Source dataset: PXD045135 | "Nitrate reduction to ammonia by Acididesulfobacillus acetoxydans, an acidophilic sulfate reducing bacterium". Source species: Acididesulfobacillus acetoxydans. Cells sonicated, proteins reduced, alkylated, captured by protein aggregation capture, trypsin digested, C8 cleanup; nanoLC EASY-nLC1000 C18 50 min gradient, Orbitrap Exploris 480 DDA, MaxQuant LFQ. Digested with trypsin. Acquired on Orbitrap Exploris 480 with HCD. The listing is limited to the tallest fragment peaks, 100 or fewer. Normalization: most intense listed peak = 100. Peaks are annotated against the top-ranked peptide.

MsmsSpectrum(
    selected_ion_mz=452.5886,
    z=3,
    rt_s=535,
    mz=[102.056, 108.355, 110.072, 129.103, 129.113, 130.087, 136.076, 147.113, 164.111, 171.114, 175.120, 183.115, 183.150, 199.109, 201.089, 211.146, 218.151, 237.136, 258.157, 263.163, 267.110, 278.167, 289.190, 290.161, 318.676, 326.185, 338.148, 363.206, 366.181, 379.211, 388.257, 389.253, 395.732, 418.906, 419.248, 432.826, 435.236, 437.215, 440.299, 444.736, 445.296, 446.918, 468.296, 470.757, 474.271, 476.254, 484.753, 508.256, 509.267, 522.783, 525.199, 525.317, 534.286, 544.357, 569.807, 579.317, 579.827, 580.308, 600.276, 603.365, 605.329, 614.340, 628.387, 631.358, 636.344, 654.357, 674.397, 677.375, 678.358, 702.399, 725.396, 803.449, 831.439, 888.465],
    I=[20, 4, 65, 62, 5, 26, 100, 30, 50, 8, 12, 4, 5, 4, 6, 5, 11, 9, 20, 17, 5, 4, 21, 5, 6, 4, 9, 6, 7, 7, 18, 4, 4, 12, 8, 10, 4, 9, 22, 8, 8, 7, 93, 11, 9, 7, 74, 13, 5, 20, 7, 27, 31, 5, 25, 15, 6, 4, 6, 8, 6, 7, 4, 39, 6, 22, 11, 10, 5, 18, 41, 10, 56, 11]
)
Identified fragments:
- 147.11: y1 +K
- 218.15: y2 +A
- 289.19: y3 +A
- 388.26: y4 +V
- 525.32: y5 +H
- 263.16: y5++
- 654.36: y6 +E
- 725.40: y7 +A
- 363.21: y7++
- 888.47: y8 +Y
- 444.74: y8++
- 258.16: b2 +RT
- 468.30: b4 +PL
- 631.36: b5 +Y
- 702.40: b6 +A
- 831.44: b7 +E
- 484.75: b8++ +H
- 534.29: b9++ +V
- 569.81: b10++ +A
- 605.33: b11++ +A
- 129.10: y1-H2O
- 130.09: y1-NH3
- 636.34: y6-H2O
- 318.68: y6-H2O++
- 614.34: b5-NH3
- 129.11: a1
- 440.30: a4
- 603.37: a5
- 803.45: a7
- 446.92: precursor-NH3+++
- 171.11: internal VA
- 183.15: internal PL-CO
- 199.11: internal TP
- 201.09: internal AE
- 211.15: internal PL
- 237.14: internal HV
- 267.11: internal EH
- 338.15: internal AEH
- 366.18: internal EHV
- 379.21: internal HVAA
- 437.22: internal AEHV
- 102.06: Imm-E
- 110.07: Imm-H
- 136.08: Imm-Y
Ranked matches:
* RTPLYAEHVAAK	very high, 99%
PTMs: none
Elemental formula: C61H98N18O17
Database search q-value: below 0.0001
From protein: Aminomethyltransferase (gcvT, A0A8S0WQU4)
Position in protein: 6-17
Protein's organism: Acididesulfobacillus acetoxydans
Precursor neutral mass: 1354.744 Da